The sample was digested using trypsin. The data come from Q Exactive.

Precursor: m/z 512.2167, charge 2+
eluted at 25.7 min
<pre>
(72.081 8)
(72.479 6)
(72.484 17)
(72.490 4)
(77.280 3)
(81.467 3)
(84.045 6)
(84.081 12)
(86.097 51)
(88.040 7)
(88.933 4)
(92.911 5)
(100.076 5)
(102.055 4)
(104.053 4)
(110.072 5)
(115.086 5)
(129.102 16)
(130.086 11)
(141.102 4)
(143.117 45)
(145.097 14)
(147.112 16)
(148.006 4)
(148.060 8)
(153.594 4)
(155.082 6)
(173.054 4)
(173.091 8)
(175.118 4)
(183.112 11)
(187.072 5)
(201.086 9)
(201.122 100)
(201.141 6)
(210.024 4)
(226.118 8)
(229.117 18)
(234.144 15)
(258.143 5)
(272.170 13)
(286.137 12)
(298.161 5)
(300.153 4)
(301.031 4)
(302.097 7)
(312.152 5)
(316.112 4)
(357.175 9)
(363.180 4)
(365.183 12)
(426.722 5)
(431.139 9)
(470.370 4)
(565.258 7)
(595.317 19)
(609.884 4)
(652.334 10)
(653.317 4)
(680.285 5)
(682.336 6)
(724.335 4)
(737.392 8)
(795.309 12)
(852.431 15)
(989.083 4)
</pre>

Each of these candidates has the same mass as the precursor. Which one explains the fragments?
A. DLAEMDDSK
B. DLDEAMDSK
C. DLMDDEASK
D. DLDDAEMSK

Candidate D.

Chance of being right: 0.99
What each peak is:
* 84.05 = E-H2O immonium
* 84.08 = K-NH3 immonium
* 86.10 = L/I immonium
* 88.04 = a1
* 102.06 = E immonium
* 104.05 = M immonium
* 129.10 = y1-H2O
* 130.09 = y1-NH3
* 147.11 = y1
* 201.12 = a2
* 229.12 = b2
* 234.14 = y2
* 302.10 = internal-DDA
* 316.11 = internal-DAE
* 365.18 = y3
* 431.14 = internal-DDAE
* 565.26 = y5
* 680.29 = y6
* 795.31 = y7